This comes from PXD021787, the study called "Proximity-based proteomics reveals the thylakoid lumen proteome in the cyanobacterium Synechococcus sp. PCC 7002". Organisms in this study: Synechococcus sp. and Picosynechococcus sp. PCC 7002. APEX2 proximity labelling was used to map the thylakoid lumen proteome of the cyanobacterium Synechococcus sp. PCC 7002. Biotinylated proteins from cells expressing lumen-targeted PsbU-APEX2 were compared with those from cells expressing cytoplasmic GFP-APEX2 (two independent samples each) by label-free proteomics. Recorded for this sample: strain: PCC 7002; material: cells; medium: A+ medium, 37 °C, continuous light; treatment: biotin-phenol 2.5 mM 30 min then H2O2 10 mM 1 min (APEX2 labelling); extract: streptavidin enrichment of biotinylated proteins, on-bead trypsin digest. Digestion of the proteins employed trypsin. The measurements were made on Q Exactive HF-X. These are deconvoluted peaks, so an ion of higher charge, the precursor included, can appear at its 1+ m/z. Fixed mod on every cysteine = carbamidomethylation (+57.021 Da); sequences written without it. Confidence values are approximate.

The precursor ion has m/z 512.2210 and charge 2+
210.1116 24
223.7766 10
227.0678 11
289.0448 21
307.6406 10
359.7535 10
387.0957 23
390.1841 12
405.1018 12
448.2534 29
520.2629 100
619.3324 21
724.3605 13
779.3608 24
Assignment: EDCVGCKR
Estimated confidence: medium
What each peak is: 520.2629: y(4)+, 619.3324: y(5)+, 779.3608: y(6)+, 390.1841: y(6)++, 405.1018: b(3)+, 227.0678: b(2)-H2O+, 387.0957: b(3)-H2O+